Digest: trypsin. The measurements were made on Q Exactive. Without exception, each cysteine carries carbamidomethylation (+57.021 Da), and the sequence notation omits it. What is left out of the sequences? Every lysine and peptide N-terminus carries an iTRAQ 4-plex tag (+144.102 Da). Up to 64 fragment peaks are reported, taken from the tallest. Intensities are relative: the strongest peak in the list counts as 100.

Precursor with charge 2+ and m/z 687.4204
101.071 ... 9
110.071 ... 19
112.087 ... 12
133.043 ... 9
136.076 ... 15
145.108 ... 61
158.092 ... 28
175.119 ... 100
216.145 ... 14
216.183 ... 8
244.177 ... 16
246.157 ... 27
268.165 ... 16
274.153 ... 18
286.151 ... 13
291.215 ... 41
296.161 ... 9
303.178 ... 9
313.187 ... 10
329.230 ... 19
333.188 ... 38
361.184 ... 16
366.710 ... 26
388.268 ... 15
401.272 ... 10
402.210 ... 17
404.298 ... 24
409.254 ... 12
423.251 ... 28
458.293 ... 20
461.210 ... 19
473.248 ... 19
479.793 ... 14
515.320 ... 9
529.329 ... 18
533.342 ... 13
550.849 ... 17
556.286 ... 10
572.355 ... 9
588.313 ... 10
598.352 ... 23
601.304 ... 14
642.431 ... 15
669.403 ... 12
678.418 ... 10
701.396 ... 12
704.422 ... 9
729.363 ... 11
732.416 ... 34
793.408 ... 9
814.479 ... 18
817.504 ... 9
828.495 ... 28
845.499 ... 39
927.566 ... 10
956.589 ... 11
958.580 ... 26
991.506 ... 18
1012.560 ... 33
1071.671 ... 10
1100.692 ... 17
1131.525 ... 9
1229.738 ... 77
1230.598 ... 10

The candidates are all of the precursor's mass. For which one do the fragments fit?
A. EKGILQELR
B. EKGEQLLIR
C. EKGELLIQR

C - EKGELLIQR. For the b and y ions, the match counts are 5 for A, 8 for B and 14 for C.

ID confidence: high
Labelled peaks: {"y1+": 175.12, "whole tag": 145.11, "b5+": 845.50, "b4+": 732.42, "y1-NH3+": 158.09, "b5++": 423.25, "y7+": 828.50, "a1+": 246.16, "b6+": 958.58, "b4++": 366.71, "b1+": 274.15, "b2-NH3+": 529.33, "y8+": 1100.69, "y8++": 550.85, "y5+": 642.43, "b6++": 479.79, "y2-NH3+": 286.15, "imm(R-NH3)": 112.09, "precursor-H2O++": 678.42, "b7+": 1071.67, "y2+": 303.18, "a5+": 817.50, "a4+": 704.42, "imm(Q)": 101.07, "int. KGEL": 572.36}